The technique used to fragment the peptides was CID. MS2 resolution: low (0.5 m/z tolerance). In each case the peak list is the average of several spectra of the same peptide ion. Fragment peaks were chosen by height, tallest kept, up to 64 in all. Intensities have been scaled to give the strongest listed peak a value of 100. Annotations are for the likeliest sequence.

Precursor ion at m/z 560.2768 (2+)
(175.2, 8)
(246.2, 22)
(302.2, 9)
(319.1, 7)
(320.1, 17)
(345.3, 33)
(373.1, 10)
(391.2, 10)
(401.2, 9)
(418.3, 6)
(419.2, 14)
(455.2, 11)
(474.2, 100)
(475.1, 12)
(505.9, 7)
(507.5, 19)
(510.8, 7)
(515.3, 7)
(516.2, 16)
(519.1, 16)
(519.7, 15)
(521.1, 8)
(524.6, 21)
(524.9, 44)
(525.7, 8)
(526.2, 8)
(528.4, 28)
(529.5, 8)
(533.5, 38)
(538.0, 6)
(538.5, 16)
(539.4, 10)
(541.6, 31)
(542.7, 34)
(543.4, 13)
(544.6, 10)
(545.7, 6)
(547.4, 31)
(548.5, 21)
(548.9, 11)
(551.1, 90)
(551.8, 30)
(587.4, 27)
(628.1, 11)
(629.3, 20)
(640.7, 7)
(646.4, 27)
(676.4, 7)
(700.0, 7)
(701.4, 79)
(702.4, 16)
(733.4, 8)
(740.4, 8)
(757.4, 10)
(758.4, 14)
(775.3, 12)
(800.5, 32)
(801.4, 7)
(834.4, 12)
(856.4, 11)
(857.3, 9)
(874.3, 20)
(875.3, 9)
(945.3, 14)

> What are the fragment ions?
175.2 y1; 246.2 y2; 345.3 y3; 587.4 y5; 701.4 y6; 800.5 y7; 320.1 b3; 419.2 b4; 646.4 b6; 775.3 b7; 874.3 b8; 302.2 b3-H2O; 401.2 b4-H2O; 515.3 b5-H2O; 516.2 b5-NH3; 629.3 b6-NH3; 757.4 b7-H2O; 758.4 b7-NH3; 856.4 b8-H2O; 391.2 a4; 474.2 y4 or y8++; 551.1 precursor-H2O++; 702.4 y6 13C; 801.4 y7 13C; 875.3 b8 13C

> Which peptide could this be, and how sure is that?
1. GDM[Oxidation]VNLEVAR | confident, 99%

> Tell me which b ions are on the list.
b3, b4, b6, b7 and b8.

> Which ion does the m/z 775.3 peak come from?
That peak, m/z 775.3, is b7: the first 7 residues (GDMVNLE), charge 1+.

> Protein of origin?
Probable coatomer subunit gamma (sec21, P87140), residues 283 to 292.